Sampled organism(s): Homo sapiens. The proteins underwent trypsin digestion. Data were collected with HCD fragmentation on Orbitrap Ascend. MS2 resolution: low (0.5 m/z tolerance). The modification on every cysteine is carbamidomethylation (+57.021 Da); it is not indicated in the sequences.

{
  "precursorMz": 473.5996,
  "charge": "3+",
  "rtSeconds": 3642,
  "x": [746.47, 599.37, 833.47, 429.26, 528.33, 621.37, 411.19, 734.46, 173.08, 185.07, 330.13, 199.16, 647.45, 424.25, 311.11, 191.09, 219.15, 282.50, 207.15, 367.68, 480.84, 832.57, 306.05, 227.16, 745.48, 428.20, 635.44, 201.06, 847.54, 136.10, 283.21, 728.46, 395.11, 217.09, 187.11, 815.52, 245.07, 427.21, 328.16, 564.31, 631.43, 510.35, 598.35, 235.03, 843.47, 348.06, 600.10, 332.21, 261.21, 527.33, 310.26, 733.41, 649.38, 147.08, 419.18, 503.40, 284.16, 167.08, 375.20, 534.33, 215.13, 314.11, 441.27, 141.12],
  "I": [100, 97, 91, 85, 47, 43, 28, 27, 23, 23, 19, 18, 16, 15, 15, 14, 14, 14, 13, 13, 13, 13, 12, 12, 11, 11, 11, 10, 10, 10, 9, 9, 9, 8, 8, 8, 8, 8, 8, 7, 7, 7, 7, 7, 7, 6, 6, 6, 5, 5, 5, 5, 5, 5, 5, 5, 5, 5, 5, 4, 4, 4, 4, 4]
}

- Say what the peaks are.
  185.07 is y1 | 314.11 is y2 | 427.21 is y3 | 564.31 is y4 | 621.37 is y5 | 734.46 is y6 | 367.68 is y6++ | 847.54 is y7 | 424.25 is y7++ | 480.84 is y8++ | 245.07 is b2 | 428.20 is b8++ | 167.08 is y1-H2O | 528.33 is y9-H2O++ | 227.16 is b2-H2O | 328.16 is b3-H2O | 441.27 is b4-H2O | 217.09 is a2

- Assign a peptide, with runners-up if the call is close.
  #1 EDTLLLIGHLER[+10.0083] - 99%

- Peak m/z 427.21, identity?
  The peak at m/z 427.21 belongs to y3, i.e. the last 3 residues (LER), charge 1+.

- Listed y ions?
  y1, y2, y3, y4, y5, y6, y7 and y8.

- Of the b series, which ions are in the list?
  b2 and b8.